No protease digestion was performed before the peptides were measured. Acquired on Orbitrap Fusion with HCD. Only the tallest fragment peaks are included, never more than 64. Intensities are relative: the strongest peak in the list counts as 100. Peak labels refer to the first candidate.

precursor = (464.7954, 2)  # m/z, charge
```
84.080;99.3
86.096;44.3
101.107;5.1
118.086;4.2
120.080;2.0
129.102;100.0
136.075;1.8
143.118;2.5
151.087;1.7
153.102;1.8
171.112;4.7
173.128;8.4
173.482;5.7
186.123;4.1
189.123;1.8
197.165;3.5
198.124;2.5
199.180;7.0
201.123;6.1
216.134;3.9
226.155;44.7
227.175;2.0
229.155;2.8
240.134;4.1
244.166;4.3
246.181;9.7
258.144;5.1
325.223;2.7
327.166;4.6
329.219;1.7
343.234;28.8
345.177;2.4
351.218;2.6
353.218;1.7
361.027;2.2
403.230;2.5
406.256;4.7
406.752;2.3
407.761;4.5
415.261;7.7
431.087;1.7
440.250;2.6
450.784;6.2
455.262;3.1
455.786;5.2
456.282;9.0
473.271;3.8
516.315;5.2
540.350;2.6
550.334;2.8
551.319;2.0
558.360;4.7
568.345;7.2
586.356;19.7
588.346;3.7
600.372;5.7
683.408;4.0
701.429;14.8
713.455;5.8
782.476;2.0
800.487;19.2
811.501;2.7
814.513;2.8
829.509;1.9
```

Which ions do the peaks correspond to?
118.086: y1+ +V; 246.181: y2+ +K; 343.234: y3+ +P; 600.372: y6+ +GSL; 713.455: y7+ +L; 800.487: y8+ +S; 216.134: b2+ +KS; 329.219: b3+ +L; 473.271: b5+ +GS; 586.356: b6+ +L; 683.408: b7+ +P; 811.501: b8+ +K; 406.256: b8++; 229.155: y2-NH3+; 325.223: y3-H2O+; 782.476: y8-H2O+; 198.124: b2-H2O+; 455.262: b5-H2O+; 568.345: b6-H2O+; 101.107: a1+; 558.360: a6+; 455.786: prec-H2O++; 456.282: prec-NH3++; 240.134: int SLG-H2O; 258.144: int SLG; 345.177: int SLGS; 84.080: immonium K-NH3; 86.096: immonium L/I

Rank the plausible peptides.
1) KSLGSLPKV (99%)

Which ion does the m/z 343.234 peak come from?
m/z 343.234 = y3+; the last 3 residues (PKV), charge 1+.